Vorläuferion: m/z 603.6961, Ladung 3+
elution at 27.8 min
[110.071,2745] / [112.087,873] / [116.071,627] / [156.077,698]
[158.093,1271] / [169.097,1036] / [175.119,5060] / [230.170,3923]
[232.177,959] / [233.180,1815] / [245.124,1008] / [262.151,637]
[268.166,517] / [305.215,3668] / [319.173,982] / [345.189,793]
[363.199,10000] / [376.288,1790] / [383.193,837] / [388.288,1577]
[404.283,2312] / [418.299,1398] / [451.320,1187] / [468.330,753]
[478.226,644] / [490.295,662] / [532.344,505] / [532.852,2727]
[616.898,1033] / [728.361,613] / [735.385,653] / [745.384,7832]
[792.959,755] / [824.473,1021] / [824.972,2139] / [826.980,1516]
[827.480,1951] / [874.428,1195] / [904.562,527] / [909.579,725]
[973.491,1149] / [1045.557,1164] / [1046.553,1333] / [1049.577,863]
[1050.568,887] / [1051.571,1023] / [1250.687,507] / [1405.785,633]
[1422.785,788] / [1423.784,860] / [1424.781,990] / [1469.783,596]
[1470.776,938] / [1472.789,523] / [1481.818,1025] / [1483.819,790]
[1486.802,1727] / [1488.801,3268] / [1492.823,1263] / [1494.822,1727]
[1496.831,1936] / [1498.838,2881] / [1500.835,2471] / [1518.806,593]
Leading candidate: (tmtpro)-VK(tmtpro)VEPAVDTSR [0.90]
Calculated monoisotopic mass: 1808.0653 Da | Precursor error: +0.7 ppm | Explained intensity: 44% | Backbone bonds with an ion: 9 of 10 | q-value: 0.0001 | Protein match: Filamin-B (FLNB, O75369) | Protein positions: 1220-1230 | Protein's organism: Homo sapiens | Measured neutral mass: 1808.066 Da
Marked peaks:
[110.071,2745] <?> / [112.087,873] <immonium R-NH3> / [116.071,627] <?> / [156.077,698] <?>
[158.093,1271] <y1-NH3> / [169.097,1036] <?> / [175.119,5060] <y1> / [230.170,3923] <?>
[232.177,959] <?> / [233.180,1815] <?> / [245.124,1008] <y2-NH3> / [262.151,637] <y2>
[268.166,517] <internal PAV> / [305.215,3668] <whole tag> / [319.173,982] <?> / [345.189,793] <y3-H2O>
[363.199,10000] <y3> / [376.288,1790] <a1> / [383.193,837] <internal PAVD> / [388.288,1577] <?>
[404.283,2312] <b1> / [418.299,1398] <?> / [451.320,1187] <?> / [468.330,753] <b3²⁺>
[478.226,644] <y4> / [490.295,662] <?> / [532.344,505] <?> / [532.852,2727] <b4²⁺>
[616.898,1033] <b6²⁺> / [728.361,613] <y7-NH3> / [735.385,653] <?> / [745.384,7832] <y7>
[792.959,755] <?> / [824.473,1021] <?> / [824.972,2139] <?> / [826.980,1516] <?>
[827.480,1951] <?> / [874.428,1195] <y8> / [904.562,527] <?> / [909.579,725] <?>
[973.491,1149] <y9> / [1045.557,1164] <?> / [1046.553,1333] <?> / [1049.577,863] <?>
[1050.568,887] <?> / [1051.571,1023] <?> / [1250.687,507] <?> / [1405.785,633] <?>
[1422.785,788] <?> / [1423.784,860] <?> / [1424.781,990] <?> / [1469.783,596] <?>
[1470.776,938] <?> / [1472.789,523] <?> / [1481.818,1025] <?> / [1483.819,790] <?>
[1486.802,1727] <?> / [1488.801,3268] <?> / [1492.823,1263] <?> / [1494.822,1727] <?>
[1496.831,1936] <?> / [1498.838,2881] <?> / [1500.835,2471] <?> / [1518.806,593] <?>

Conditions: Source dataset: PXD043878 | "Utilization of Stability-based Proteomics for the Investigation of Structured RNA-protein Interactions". The sample material stems from Homo sapiens. The protease here was trypsin. The mass spectrometer used was Orbitrap Exploris 480, with HCD as the fragmentation method.